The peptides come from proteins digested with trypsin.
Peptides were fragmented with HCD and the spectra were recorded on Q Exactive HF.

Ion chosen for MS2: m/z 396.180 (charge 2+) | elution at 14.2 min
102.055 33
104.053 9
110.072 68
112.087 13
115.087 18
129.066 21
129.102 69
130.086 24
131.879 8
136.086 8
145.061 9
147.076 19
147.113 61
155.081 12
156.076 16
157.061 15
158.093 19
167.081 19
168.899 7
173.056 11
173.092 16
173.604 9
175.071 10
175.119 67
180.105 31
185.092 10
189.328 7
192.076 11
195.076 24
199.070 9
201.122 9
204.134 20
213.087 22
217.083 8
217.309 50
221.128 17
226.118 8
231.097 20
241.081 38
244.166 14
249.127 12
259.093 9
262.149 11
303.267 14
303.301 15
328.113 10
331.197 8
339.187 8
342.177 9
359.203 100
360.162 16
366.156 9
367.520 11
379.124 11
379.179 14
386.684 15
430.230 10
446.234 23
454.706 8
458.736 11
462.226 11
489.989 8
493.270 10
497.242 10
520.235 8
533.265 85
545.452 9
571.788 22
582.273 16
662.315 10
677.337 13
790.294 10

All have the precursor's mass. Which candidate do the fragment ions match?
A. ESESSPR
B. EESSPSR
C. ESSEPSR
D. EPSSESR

Option B. b and y ions matched: 5 for A, 7 for B, 5 for C and 3 for D.

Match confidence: 0.99
Assignments: 102.055 a1; 112.087 R-NH3 immonium; 158.093 y1-NH3; 175.119 y1; 231.097 a2; 241.081 b2-H2O; 259.093 b2; 262.149 y2; 328.113 b3-H2O; 342.177 y3-NH3; 359.203 y3; 446.234 y4; 533.265 y5; 662.315 y6